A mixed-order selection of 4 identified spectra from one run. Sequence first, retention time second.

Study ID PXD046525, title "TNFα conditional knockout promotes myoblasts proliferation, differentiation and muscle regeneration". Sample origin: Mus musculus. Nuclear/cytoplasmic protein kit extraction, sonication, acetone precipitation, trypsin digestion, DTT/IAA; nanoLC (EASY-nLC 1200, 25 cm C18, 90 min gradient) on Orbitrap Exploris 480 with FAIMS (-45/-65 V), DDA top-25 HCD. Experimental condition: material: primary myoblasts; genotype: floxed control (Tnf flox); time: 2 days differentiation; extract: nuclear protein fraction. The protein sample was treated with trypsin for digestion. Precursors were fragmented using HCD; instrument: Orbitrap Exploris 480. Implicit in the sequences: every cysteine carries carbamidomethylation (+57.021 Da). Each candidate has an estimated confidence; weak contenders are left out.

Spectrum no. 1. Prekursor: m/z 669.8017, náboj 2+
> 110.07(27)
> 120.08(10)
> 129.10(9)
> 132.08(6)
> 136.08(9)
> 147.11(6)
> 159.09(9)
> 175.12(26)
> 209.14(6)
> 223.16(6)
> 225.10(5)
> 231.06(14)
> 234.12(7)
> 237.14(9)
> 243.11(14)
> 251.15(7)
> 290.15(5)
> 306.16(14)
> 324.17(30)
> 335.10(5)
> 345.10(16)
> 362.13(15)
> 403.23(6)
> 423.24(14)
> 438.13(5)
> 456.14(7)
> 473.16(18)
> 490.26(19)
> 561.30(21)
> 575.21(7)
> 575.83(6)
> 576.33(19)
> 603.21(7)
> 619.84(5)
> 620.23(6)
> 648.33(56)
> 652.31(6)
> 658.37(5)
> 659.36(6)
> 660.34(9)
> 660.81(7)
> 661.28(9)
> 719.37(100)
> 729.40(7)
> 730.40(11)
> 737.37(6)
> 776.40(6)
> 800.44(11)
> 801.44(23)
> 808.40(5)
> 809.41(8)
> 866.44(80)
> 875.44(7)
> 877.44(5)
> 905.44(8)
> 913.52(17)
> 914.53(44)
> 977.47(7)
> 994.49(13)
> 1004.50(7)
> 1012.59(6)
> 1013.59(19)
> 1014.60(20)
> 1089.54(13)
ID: DN[+0.9840]NQFASASLDR (secure, 98%)
Ions assigned:
> 110.07(27) ?
> 120.08(10) imm. F
> 129.10(9) ?
> 132.08(6) ?
> 136.08(9) ?
> 147.11(6) ?
> 159.09(9) ?
> 175.12(26) y_1+
> 209.14(6) ?
> 223.16(6) ?
> 225.10(5) ?
> 231.06(14) b_2+
> 234.12(7) ?
> 237.14(9) ?
> 243.11(14) int. NQ
> 251.15(7) ?
> 290.15(5) y_2+
> 306.16(14) ?
> 324.17(30) ?
> 335.10(5) ?
> 345.10(16) b_3+
> 362.13(15) ?
> 403.23(6) y_3+
> 423.24(14) ?
> 438.13(5) ?
> 456.14(7) b_4-NH3+
> 473.16(18) b_4+
> 490.26(19) y_4+
> 561.30(21) y_5+
> 575.21(7) ?
> 575.83(6) ?
> 576.33(19) ?
> 603.21(7) b_5-NH3+
> 619.84(5) ?
> 620.23(6) b_5+
> 648.33(56) y_6+
> 652.31(6) ?
> 658.37(5) ?
> 659.36(6) ?
> 660.34(9) ?
> 660.81(7) ?
> 661.28(9) ?
> 719.37(100) y_7+
> 729.40(7) ?
> 730.40(11) ?
> 737.37(6) ?
> 776.40(6) ?
> 800.44(11) ?
> 801.44(23) ?
> 808.40(5) ?
> 809.41(8) ?
> 866.44(80) y_8+
> 875.44(7) ?
> 877.44(5) ?
> 905.44(8) ?
> 913.52(17) ?
> 914.53(44) ?
> 977.47(7) y_9-NH3+
> 994.49(13) y_9+
> 1004.50(7) ?
> 1012.59(6) ?
> 1013.59(19) ?
> 1014.60(20) ?
> 1089.54(13) ?
Elution time: 29.0 minutes

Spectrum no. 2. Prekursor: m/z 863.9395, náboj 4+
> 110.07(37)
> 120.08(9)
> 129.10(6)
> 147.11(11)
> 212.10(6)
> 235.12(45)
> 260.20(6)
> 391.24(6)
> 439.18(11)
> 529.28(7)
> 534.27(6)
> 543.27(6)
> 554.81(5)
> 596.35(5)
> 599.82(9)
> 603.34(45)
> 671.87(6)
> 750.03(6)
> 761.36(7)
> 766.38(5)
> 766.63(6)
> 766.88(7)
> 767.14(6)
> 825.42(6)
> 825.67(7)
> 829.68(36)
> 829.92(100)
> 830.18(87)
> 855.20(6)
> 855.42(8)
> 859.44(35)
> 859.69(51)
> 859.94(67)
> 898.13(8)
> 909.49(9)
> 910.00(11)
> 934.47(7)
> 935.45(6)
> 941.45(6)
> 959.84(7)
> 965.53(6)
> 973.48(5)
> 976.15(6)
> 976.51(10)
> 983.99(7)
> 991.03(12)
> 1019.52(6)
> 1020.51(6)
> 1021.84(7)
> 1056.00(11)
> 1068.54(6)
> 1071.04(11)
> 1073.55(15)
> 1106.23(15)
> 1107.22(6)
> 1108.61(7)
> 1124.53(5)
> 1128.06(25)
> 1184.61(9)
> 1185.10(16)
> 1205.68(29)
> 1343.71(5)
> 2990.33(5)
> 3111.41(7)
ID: HPPEN[+0.9840]GKPNILNCYVTQFHPPHIEIQMLK (probable, 90%)
Ions assigned:
> 110.07(37) imm. H
> 120.08(9) imm. F
> 129.10(6) y_1-H2O+
> 147.11(11) y_1+
> 212.10(6) int. PN
> 235.12(45) b_2+
> 260.20(6) y_2+
> 391.24(6) y_3+
> 439.18(11) int. PPEN[+0.9840]
> 529.28(7) ?
> 534.27(6) b_10-H2O++
> 543.27(6) b_10++
> 554.81(5) y_9++
> 596.35(5) ?
> 599.82(9) b_11++
> 603.34(45) y_10++
> 671.87(6) y_11++
> 750.03(6) b_19+++
> 761.36(7) b_7+
> 766.38(5) ?
> 766.63(6) ?
> 766.88(7) ?
> 767.14(6) ?
> 825.42(6) ?
> 825.67(7) ?
> 829.68(36) y_28++++
> 829.92(100) y_28++++ iso1
> 830.18(87) y_28++++ iso2
> 855.20(6) ?
> 855.42(8) ?
> 859.44(35) p-H2O++++
> 859.69(51) p-NH3++++
> 859.94(67) y_14++
> 898.13(8) y_22+++
> 909.49(9) y_15++
> 910.00(11) y_15++ iso1
> 934.47(7) ?
> 935.45(6) ?
> 941.45(6) ?
> 959.84(7) y_24+++
> 965.53(6) ?
> 973.48(5) b_17-H2O++
> 976.15(6) ?
> 976.51(10) ?
> 983.99(7) ?
> 991.03(12) y_16++
> 1019.52(6) ?
> 1020.51(6) ?
> 1021.84(7) ?
> 1056.00(11) b_18++
> 1068.54(6) ?
> 1071.04(11) y_17++
> 1073.55(15) y_27+++
> 1106.23(15) ?
> 1107.22(6) ?
> 1108.61(7) y_9+
> 1124.53(5) b_19++
> 1128.06(25) y_18++
> 1184.61(9) y_19++
> 1185.10(16) y_19++ iso1
> 1205.68(29) y_10+
> 1343.71(5) ?
> 2990.33(5) ?
> 3111.41(7) ?
Elution time: 77.0 minutes

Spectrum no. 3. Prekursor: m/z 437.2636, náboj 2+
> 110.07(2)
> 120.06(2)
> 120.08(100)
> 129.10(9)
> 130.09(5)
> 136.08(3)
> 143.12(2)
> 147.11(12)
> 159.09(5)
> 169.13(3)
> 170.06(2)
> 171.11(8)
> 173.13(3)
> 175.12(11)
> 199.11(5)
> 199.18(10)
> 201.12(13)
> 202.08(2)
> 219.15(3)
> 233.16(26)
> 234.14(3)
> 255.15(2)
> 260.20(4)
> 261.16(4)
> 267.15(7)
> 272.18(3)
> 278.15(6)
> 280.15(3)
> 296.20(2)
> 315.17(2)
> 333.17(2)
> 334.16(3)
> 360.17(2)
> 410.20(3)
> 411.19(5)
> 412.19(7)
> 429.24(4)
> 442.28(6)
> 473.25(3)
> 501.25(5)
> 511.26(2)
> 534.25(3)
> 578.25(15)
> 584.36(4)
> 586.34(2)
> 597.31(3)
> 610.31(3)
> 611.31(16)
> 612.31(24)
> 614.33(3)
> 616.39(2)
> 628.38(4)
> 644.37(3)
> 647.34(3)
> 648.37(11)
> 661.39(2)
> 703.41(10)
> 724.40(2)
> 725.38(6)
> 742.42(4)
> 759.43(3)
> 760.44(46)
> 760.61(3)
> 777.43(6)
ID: IGSGWLIK (secure, 99%)
Ions assigned:
> 110.07(2) ?
> 120.06(2) ?
> 120.08(100) ?
> 129.10(9) y_1-H2O+
> 130.09(5) y_1-NH3+
> 136.08(3) ?
> 143.12(2) a_2+
> 147.11(12) y_1+
> 159.09(5) imm. W
> 169.13(3) ?
> 170.06(2) ?
> 171.11(8) b_2+
> 173.13(3) ?
> 175.12(11) ?
> 199.11(5) ?
> 199.18(10) ?
> 201.12(13) ?
> 202.08(2) int. GSG
> 219.15(3) ?
> 233.16(26) ?
> 234.14(3) ?
> 255.15(2) ?
> 260.20(4) y_2+
> 261.16(4) ?
> 267.15(7) ?
> 272.18(3) ?
> 278.15(6) ?
> 280.15(3) ?
> 296.20(2) ?
> 315.17(2) b_4+
> 333.17(2) ?
> 334.16(3) ?
> 360.17(2) ?
> 410.20(3) ?
> 411.19(5) ?
> 412.19(7) ?
> 429.24(4) ?
> 442.28(6) ?
> 473.25(3) a_5+
> 501.25(5) b_5+
> 511.26(2) ?
> 534.25(3) ?
> 578.25(15) ?
> 584.36(4) ?
> 586.34(2) a_6+
> 597.31(3) ?
> 610.31(3) ?
> 611.31(16) ?
> 612.31(24) ?
> 614.33(3) b_6+
> 616.39(2) ?
> 628.38(4) ?
> 644.37(3) ?
> 647.34(3) ?
> 648.37(11) ?
> 661.39(2) ?
> 703.41(10) y_6+
> 724.40(2) ?
> 725.38(6) ?
> 742.42(4) y_7-H2O+
> 759.43(3) ?
> 760.44(46) y_7+
> 760.61(3) ?
> 777.43(6) ?
Elution time: 51.8 minutes

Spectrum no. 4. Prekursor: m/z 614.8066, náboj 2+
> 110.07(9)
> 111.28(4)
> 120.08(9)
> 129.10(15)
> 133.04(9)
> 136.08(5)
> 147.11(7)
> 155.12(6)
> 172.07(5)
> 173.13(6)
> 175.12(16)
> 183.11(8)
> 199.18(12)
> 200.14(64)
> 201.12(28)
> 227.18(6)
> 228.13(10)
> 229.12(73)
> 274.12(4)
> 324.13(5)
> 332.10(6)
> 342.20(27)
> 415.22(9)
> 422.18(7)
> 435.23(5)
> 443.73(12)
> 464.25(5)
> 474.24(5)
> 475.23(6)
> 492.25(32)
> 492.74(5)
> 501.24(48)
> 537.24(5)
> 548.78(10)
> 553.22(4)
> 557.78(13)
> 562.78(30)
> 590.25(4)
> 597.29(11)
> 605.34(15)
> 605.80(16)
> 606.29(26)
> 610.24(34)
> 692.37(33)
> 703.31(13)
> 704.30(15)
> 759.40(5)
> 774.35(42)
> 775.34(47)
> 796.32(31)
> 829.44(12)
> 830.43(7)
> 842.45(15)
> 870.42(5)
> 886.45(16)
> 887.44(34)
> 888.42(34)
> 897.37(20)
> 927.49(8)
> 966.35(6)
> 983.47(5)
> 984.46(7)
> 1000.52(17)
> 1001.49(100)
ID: NLN[+0.9840]GHSIGPYR (secure, 99%)
Ions assigned:
> 110.07(9) imm. H
> 111.28(4) ?
> 120.08(9) ?
> 129.10(15) ?
> 133.04(9) ?
> 136.08(5) imm. Y
> 147.11(7) ?
> 155.12(6) ?
> 172.07(5) ?
> 173.13(6) int. SI-CO
> 175.12(16) y_1+
> 183.11(8) int. SI-H2O
> 199.18(12) ?
> 200.14(64) a_2+
> 201.12(28) int. SI
> 227.18(6) ?
> 228.13(10) b_2+
> 229.12(73) int. LN[+0.9840]
> 274.12(4) ?
> 324.13(5) ?
> 332.10(6) ?
> 342.20(27) ?
> 415.22(9) y_7++
> 422.18(7) ?
> 435.23(5) y_3+
> 443.73(12) y_8++
> 464.25(5) ?
> 474.24(5) ?
> 475.23(6) y_4-NH3+
> 492.25(32) y_4+
> 492.74(5) y_9-NH3++
> 501.24(48) y_9++
> 537.24(5) b_5+
> 548.78(10) y_10-H2O++
> 553.22(4) ?
> 557.78(13) y_10++
> 562.78(30) ?
> 590.25(4) ?
> 597.29(11) ?
> 605.34(15) y_5+
> 605.80(16) p-H2O++
> 606.29(26) p-NH3++
> 610.24(34) ?
> 692.37(33) y_6+
> 703.31(13) ?
> 704.30(15) ?
> 759.40(5) ?
> 774.35(42) ?
> 775.34(47) ?
> 796.32(31) ?
> 829.44(12) y_7+
> 830.43(7) ?
> 842.45(15) ?
> 870.42(5) ?
> 886.45(16) y_8+
> 887.44(34) ?
> 888.42(34) ?
> 897.37(20) ?
> 927.49(8) ?
> 966.35(6) ?
> 983.47(5) y_9-H2O+
> 984.46(7) y_9-NH3+
> 1000.52(17) ?
> 1001.49(100) y_9+
Elution time: 21.1 minutes